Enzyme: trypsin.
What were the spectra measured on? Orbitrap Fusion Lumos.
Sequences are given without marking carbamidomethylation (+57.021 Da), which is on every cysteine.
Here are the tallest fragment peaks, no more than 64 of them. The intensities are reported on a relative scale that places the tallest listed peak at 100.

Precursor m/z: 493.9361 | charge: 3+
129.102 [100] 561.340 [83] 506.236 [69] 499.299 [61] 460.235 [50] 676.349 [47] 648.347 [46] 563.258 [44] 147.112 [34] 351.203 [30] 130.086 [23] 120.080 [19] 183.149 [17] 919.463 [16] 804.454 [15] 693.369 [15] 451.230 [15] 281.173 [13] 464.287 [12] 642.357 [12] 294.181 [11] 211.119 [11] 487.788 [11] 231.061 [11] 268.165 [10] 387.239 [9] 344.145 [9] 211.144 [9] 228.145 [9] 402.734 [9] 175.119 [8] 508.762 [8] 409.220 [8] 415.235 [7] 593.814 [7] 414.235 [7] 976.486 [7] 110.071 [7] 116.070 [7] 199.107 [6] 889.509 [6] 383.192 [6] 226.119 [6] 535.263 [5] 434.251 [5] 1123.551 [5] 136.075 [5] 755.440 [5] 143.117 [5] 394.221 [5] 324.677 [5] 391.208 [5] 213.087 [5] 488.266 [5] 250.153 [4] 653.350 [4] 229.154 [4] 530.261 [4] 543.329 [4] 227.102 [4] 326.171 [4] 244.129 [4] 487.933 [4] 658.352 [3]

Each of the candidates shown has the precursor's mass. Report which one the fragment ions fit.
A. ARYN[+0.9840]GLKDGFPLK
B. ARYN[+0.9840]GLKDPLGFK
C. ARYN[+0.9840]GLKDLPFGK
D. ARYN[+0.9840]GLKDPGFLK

Final answer: B, ARYN[+0.9840]GLKDPLGFK.

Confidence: almost certain, 99%
Matched peaks: imm F at 120.080; y1-H2O at 129.102; y1-NH3 at 130.086; imm Y at 136.075; y1 at 147.112; internal PL-CO at 183.149; b2-NH3 at 211.119; internal PL at 211.144; internal DP at 213.087; b2 at 228.145; internal KD at 244.129; internal PLG at 268.165; y5++ at 281.173; y2 at 294.181; internal DPL at 326.171; y3 at 351.203; internal DPLG at 383.192; b3 at 391.208; y7-NH3++ at 394.221; y7++ at 402.734; internal N[+0.9840]GLK at 414.235; internal PLGF at 415.235; b8-H2O++ at 451.230; b8++ at 460.235; y4 at 464.287; y9++ at 487.788; prec-H2O+++ at 487.933; prec-NH3+++ at 488.266; b4 at 506.236; b9++ at 508.762; a5 at 535.263; y5 at 561.340; b5 at 563.258; b11++ at 593.814; y6-H2O at 658.352; y7 at 804.454; b8 at 919.463